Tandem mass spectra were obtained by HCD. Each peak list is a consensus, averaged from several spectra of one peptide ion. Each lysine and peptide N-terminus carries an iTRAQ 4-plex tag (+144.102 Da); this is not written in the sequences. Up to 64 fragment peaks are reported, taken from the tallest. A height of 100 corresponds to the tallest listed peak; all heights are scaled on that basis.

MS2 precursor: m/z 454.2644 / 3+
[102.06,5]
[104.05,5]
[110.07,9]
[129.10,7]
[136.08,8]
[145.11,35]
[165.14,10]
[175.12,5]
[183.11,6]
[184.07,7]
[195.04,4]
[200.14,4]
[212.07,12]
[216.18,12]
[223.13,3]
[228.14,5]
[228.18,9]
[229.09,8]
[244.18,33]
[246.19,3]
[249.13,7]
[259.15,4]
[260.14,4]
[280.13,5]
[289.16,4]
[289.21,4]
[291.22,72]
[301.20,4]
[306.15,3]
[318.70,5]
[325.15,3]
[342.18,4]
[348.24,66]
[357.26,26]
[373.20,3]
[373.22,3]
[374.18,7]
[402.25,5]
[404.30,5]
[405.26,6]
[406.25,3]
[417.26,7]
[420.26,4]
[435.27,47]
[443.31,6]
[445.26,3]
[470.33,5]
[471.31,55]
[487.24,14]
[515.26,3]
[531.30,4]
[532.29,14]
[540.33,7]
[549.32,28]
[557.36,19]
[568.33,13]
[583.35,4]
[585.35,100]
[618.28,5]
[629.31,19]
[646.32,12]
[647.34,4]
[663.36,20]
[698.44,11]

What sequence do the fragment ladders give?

The precursor appears at m/z 454.2644 with charge 3+; its neutral mass is 1359.771 Da.

Reading from the C-terminal end, the y series starts at water plus a proton (19.018):
y1 291.22: +272.20 = K(+144.10)
y2 348.24: +57.02 = G
y3 435.27: +87.03 = S
y4 549.32: +114.05 = N
y5 663.36: +114.04 = N
Whole peptide (MH+) minus the last y ion: 697.42 = a gap, not read here

b ladder from the N-terminus, baseline proton = 1.007:
b1 244.18: +243.17 = V with the terminal +144.10
b2 357.26: +113.08 = L/I
b3 471.31: +114.05 = N
b4 585.35: +114.04 = N
b5 698.44: +113.09 = L/I

The matched peptide reads VINNLNNSGK and has a calculated mass of 1359.771 Da. Caveat: nothing in these steps tells L from I.

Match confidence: 99%
Assigned peaks: 145.11 -> whole tag; 200.14 -> internal IN-CO; 216.18 -> a(1); 228.14 -> internal IN; 229.09 -> internal NN; 244.18 -> b(1); 291.22 -> y(1); 342.18 -> internal INN; 348.24 -> y(2); 357.26 -> b(2); 417.26 -> y(3)-H2O; 435.27 -> y(3); 443.31 -> a(3); 471.31 -> b(3); 531.30 -> y(4)-H2O; 532.29 -> y(4)-NH3; 549.32 -> y(4); 557.36 -> a(4); 568.33 -> b(4)-NH3; 585.35 -> b(4); 663.36 -> y(5); 698.44 -> b(5)